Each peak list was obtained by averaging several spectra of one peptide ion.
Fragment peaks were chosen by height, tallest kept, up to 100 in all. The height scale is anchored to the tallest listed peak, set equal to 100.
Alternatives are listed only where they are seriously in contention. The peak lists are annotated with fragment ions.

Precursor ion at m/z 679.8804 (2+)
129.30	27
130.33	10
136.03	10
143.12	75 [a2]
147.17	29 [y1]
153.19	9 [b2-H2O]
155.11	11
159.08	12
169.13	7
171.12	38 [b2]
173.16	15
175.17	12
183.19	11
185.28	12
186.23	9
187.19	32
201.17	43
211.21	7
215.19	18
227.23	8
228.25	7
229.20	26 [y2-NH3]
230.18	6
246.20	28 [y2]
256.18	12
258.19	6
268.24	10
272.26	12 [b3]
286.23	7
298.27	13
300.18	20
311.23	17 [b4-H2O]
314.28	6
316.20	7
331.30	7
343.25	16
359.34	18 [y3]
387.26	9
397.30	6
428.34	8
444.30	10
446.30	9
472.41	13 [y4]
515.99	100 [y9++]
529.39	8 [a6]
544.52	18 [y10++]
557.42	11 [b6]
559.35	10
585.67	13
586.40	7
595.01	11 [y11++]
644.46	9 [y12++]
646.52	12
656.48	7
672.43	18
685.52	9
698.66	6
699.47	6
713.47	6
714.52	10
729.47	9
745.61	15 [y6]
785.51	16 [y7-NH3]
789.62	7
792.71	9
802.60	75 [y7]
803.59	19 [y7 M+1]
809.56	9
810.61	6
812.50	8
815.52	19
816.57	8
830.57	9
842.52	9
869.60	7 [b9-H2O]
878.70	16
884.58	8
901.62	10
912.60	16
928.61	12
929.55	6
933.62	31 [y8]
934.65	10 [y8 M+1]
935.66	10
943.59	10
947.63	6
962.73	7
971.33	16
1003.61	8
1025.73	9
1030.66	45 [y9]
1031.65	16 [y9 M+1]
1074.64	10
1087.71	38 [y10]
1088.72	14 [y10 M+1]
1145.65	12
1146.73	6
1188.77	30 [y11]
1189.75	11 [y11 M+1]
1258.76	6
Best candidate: AVTGPMGC[Carbamidomethyl]LLIVK - 99%
Modified residues: carbamidomethylation on C8; Bonds covered: 11 of 12

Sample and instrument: Sample organism: Zea mays. The spectra were recorded with HCD fragmentation. Low-resolution MS/MS; allow 0.5 m/z on fragment masses.